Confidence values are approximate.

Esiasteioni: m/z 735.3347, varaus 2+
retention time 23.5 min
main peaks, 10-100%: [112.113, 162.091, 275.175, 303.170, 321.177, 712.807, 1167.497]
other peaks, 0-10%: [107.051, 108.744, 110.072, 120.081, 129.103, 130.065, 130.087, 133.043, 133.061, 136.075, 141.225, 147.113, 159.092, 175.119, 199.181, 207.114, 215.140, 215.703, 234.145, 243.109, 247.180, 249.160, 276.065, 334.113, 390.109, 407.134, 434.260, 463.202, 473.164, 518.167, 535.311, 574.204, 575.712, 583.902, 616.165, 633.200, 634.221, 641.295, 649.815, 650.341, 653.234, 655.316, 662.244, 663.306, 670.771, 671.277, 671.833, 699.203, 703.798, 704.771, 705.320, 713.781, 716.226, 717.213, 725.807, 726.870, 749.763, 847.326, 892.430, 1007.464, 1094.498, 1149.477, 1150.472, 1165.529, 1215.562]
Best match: (+26)-YIC(cam)DNQDTISSK (good, 85%) / anything else (speculative, 15%)
Calculated monoisotopic mass: 1468.6504 Da; Precursor error: +3.0 ppm; Cleavages seen: 9 of 11; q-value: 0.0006; Protein: Albumin (ALB, P02769); Residues: 286-297; Protein's organism: Bos taurus; Observed mass: 1468.655 Da
Fragment assignments: 129.103 [y1-18] | 130.087 [y1-17] | 133.043 [immonium C(cam)] | 136.075 [immonium Y] | 147.113 [y1] | 162.091 [a1] | 215.140 [internal-TI] | 234.145 [y2] | 243.109 [internal-NQ] | 275.175 [a2] | 276.065 [internal-C(cam)D] | 303.170 [b2] | 321.177 [y3] | 390.109 [internal-C(cam)DN] | 434.260 [y4] | 463.202 [b3] | 473.164 [internal-DNQD] | 518.167 [internal-C(cam)DNQ] | 535.311 [y5] | 650.341 [y6] | 892.430 [y8] | 1007.464 [y9] | 1149.477 [b9] | 1150.472 [y10-17] | 1167.497 [y10]

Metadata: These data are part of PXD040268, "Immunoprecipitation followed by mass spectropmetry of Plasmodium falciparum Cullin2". Species of origin: Plasmodium falciparum 3D7. Recorded for this sample: material: asexual blood-stage parasites (saponin-isolated); extract: anti-HA immunoprecipitate. The protease used was trypsin. Spectra from Q Exactive HF, fragmentation method HCD.